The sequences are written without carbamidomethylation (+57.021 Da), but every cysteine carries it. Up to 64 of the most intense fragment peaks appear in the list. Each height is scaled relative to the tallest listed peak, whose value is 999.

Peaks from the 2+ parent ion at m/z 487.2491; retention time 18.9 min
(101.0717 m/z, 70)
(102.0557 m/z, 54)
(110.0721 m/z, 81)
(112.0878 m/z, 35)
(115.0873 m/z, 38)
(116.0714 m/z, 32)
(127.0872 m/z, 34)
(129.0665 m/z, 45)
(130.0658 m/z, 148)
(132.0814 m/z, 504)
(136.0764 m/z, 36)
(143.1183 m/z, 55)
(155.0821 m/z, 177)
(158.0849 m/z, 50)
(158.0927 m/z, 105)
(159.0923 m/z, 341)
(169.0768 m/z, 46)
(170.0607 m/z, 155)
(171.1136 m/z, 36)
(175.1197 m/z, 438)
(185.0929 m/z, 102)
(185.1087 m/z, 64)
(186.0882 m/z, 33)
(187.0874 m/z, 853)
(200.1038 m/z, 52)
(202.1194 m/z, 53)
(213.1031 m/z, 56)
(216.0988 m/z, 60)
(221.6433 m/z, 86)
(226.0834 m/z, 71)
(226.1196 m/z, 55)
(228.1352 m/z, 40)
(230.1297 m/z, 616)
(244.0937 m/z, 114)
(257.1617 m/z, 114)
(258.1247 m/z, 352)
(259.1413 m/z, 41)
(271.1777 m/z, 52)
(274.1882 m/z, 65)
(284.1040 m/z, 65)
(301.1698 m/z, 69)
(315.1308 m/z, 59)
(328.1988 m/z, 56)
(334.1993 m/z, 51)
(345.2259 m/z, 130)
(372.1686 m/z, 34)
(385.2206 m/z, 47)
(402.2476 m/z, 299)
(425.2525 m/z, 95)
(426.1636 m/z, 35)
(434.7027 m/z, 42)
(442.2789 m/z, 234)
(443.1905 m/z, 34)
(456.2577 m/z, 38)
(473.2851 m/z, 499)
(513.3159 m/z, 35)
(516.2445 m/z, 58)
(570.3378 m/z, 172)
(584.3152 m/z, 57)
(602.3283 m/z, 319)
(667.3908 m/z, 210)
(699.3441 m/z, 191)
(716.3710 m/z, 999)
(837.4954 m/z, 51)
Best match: AWNEAGAVR
Confidence: high
Chemical formula: C42H64N14O13
Calculated mass: 972.4777 Da
Bonds covered: 7 of 8
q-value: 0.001
Measured neutral mass: 972.484 Da
Order not shown by the fragments: A1-W2
Interpreted peaks: 716.3710 y7, 230.1297 a2, 473.2851 y5, 175.1197 y1, 258.1247 b2, 159.0923 imm(W), 602.3283 y6, 402.2476 y4, 699.3441 y7-NH3, 345.2259 y3, 257.1617 y2-NH3, 244.0937 NE internal, 158.0927 y1-NH3, 226.0834 NE-H2O internal, 101.0717 AG-CO internal, 274.1882 y2, 216.0988 NE-CO internal, 315.1308 NEA internal, 584.3152 y6-H2O, 328.1988 y3-NH3, 143.1183 AV-CO internal, 102.0557 imm(E), 200.1038 AGA internal, 385.2206 y4-NH3, 129.0665 AG internal, 228.1352 GAV internal, 456.2577 y5-NH3, 171.1136 AV internal, 112.0878 imm(R-NH3), 372.1686 b3

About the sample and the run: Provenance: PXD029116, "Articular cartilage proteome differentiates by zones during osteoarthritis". The sample material stems from Homo sapiens. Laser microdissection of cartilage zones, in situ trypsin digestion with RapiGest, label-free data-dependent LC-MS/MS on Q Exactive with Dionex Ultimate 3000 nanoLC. Digested with trypsin. Source instrument: Q Exactive.